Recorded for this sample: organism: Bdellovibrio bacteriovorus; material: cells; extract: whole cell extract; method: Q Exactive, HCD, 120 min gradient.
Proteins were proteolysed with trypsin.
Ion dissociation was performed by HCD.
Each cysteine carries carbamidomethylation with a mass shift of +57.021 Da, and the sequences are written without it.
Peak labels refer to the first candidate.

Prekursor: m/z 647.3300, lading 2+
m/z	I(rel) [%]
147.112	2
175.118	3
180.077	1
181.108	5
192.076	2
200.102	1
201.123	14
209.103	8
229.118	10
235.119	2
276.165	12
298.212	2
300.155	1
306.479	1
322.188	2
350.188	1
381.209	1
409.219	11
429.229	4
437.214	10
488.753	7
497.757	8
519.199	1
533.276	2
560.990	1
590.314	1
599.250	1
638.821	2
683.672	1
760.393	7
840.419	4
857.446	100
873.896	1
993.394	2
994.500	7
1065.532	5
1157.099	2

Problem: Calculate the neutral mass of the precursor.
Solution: From (m/z − 1.00728) × 2 we get 1292.645 Da.

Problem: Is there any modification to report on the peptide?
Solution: No.

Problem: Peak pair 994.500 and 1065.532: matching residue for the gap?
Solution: They sit 71.032 apart, and that matches alanine (A) (residue mass 71.037).

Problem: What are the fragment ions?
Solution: 175.12 y1 +R | 276.17 y2 +T | 760.39 y6 | 857.45 y7 +P | 429.23 y7++ | 994.50 y8 +H | 497.76 y8++ | 1065.53 y9 +A | 229.12 b2 +DI | 300.16 b3 +A | 437.21 b4 +H | 840.42 y7-NH3 | 488.75 y8-H2O++ | 201.12 a2 | 409.22 a4 | 638.82 precursor-NH3++ | 181.11 internal AH-CO | 209.10 internal AH | 235.12 internal HP | 322.19 internal IAH

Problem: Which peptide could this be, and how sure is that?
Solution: DIAHPLNQETR [very high]

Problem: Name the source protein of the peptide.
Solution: Putative septation protein SpoVG (spoVG, Q6MJH6, Bdellovibrio bacteriovorus), residues 58 to 68.

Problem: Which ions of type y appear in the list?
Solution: y1, y2, y6, y7, y8 and y9.

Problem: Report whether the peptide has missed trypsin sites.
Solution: No missed cleavages.

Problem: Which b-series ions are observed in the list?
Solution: b2, b3 and b4.